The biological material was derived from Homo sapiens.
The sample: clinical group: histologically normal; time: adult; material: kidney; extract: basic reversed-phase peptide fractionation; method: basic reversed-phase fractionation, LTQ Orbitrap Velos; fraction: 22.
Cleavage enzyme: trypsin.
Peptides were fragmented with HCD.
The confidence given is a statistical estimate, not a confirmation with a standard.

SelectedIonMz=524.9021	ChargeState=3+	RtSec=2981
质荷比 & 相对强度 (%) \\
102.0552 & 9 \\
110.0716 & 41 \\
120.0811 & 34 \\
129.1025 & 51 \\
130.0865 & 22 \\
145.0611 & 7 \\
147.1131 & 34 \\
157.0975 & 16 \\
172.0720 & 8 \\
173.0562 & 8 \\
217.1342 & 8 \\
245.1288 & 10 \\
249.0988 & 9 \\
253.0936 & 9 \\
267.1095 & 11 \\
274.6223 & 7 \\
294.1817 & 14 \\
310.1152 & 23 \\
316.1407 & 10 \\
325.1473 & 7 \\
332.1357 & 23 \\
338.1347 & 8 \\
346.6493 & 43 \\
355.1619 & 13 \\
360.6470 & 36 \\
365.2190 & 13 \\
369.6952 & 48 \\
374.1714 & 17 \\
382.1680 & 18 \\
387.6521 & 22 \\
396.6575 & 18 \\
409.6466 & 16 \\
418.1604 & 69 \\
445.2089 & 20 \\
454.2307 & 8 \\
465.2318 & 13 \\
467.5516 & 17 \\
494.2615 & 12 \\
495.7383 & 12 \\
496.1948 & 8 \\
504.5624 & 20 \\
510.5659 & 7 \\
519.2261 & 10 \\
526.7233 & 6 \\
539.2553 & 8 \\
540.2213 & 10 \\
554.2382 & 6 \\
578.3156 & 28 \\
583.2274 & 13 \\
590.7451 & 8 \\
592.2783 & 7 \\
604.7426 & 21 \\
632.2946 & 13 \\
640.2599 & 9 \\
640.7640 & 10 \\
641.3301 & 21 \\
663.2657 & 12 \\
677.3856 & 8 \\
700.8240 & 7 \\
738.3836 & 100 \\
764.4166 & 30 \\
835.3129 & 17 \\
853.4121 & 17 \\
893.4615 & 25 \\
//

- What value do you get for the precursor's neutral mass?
  Result 1571.684 Da; calc: (m/z − 1.00728) × 3.

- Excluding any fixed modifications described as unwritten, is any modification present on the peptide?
  Yes, this peptide has carbamylation on the N-terminus.

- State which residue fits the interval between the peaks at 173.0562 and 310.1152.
  Peak-to-peak difference 137.0590; matches histidine (H), residue mass 137.0589.

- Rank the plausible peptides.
  [Carbamyl]-EHWSHDPFEAFK
Confidence in the match: very high

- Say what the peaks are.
    738.3836 y6
  418.1604 b6++
  129.1025 y1-H2O
  369.6952 y6++
  110.0716 imm(H)
  360.6470 b5++
  120.0811 imm(F)
  147.1131 y1
  310.1152 b2
  130.0865 y1-NH3
  604.7426 b9++
  641.3301 y5
  445.2089 PFEA internal
  853.4121 y7
  835.3129 b6
  374.1714 PFE internal
  467.5516 y11+++
  294.1817 y2
  365.2190 y3
  583.2274 b4
  632.2946 y10++
  494.2615 y4
  495.7383 y8++
  519.2261 parent-NH3+++
  540.2213 b8++
  640.7640 b10++ isotope
  245.1288 PF internal
  640.2599 b10++
  102.0552 imm(E)
  253.0936 HD internal
  496.1948 b3
  173.0562 b1
  539.2553 y9++
  217.1342 PF-CO internal
  592.2783 PFEAF internal
  700.8240 y11++
  145.0611 a1